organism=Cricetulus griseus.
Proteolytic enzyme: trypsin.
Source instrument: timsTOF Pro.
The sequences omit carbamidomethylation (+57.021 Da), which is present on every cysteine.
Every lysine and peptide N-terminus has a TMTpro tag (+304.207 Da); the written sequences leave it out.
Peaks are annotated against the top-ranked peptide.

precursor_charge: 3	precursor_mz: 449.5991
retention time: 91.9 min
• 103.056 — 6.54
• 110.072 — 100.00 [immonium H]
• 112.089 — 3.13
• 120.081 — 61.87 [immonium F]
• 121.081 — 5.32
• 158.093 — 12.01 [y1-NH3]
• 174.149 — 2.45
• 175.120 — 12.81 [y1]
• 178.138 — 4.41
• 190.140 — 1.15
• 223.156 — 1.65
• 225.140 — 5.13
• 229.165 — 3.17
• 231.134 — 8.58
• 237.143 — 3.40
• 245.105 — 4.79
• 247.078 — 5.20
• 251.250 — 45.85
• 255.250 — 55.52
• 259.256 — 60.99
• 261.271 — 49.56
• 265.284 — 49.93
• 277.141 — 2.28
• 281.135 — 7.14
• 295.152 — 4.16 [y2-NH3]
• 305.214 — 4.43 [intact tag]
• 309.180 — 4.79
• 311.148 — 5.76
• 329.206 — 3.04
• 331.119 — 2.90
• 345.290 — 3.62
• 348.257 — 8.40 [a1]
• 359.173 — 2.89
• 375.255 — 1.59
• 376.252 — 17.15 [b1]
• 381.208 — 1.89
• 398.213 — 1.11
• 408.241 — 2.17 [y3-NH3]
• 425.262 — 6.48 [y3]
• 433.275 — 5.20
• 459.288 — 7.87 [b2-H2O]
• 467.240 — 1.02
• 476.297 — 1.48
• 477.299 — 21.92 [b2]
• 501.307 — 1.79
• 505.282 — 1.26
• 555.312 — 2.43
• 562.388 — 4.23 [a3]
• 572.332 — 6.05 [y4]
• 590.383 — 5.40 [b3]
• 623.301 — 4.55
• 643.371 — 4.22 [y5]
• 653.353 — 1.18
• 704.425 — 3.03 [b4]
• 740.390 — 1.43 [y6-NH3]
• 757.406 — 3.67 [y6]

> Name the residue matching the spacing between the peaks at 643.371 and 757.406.
Observed 114.035, residue mass 114.043, matched to asparagine (N).

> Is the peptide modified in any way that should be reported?
No, none.

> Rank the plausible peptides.
1) ATLNAFLHR - 99%

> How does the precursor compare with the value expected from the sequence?
The calculated value is m/z 449.6003, and the resulting error is -2.7 ppm.

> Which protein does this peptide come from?
ATPase family AAA domain-containing protein 3A (H671_2g6122, A0A061IE58), residues 440 to 448; it is shared, with other genes numbering 1.

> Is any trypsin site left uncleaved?
Missed cleavages: none.